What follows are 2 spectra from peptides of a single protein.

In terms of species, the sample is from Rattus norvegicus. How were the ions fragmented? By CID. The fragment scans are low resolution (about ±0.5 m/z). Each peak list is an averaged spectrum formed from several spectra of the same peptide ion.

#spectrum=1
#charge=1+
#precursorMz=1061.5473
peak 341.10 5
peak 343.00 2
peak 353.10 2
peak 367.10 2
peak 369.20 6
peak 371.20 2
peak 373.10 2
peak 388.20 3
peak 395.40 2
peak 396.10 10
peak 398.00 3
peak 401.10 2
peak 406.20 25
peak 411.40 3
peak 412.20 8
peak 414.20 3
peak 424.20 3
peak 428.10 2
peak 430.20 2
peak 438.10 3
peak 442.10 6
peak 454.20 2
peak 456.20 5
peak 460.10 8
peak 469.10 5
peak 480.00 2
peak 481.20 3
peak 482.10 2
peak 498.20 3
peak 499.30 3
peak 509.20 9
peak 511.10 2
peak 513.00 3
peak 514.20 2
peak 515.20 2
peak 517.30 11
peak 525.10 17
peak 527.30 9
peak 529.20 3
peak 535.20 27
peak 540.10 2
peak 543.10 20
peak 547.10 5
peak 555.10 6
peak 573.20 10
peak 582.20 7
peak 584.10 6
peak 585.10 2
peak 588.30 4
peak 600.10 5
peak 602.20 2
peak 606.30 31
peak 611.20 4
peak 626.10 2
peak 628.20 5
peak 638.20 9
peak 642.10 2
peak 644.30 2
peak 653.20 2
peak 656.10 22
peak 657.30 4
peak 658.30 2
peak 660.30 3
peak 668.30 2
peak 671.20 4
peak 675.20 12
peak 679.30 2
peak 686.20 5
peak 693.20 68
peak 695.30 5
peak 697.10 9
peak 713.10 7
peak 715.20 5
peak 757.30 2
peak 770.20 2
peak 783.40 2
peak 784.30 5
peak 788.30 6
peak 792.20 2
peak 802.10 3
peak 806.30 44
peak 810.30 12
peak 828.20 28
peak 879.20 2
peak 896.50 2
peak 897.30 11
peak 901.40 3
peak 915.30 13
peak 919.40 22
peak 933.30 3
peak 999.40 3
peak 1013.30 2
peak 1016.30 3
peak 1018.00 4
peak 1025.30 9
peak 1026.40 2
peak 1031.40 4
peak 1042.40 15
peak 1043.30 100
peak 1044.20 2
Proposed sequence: AAIISAEGDSK (0.99)
Assignments: 406.20 [y4], 509.20 [b6-18], 517.30 [y5-18], 527.30 [b6], 535.20 [y5], 606.30 [y6], 638.20 [b7-18], 656.10 [b7], 675.20 [y7-18], 693.20 [y7], 806.30 [y8], 810.30 [b9-18], 828.20 [b9], 897.30 [b10-18], 915.30 [b10], 919.40 [y9], 1043.30 [precursor-18]

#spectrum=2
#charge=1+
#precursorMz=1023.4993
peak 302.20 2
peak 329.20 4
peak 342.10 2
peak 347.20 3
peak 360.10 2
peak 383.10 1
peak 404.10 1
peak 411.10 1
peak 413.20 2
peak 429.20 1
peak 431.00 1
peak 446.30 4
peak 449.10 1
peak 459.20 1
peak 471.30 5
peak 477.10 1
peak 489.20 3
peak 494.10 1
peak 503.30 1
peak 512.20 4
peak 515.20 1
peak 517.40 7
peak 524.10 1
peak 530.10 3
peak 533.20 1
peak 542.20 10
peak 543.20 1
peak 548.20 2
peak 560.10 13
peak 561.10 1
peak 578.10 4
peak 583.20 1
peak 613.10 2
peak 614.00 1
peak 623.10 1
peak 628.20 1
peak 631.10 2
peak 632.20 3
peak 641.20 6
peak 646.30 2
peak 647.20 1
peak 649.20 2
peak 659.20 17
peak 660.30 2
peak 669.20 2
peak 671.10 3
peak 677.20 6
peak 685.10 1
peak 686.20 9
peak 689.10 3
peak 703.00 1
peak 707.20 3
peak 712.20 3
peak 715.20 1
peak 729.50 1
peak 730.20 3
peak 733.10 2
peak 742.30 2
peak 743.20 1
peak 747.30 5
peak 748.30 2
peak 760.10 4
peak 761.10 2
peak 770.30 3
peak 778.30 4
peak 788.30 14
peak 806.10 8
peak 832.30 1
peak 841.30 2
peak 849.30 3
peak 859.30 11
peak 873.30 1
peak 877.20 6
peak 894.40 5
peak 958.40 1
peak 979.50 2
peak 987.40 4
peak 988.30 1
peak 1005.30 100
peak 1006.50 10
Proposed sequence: EFTEAVEAK (0.99)
Assignments: 560.10 [b5-18], 561.10 [b5-18 M+1], 659.20 [b6-18], 660.30 [b6-18 M+1], 788.30 [b7-18], 859.30 [b8-18], 1005.30 [precursor-18]

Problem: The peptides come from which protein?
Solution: Prohibitin 1 (Phb1, P67779).

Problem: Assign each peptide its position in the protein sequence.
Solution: EFTEAVEAK (178-186), AAIISAEGDSK (209-219).

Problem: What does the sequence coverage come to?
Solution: Out of 272 residues, 20; that is 7%.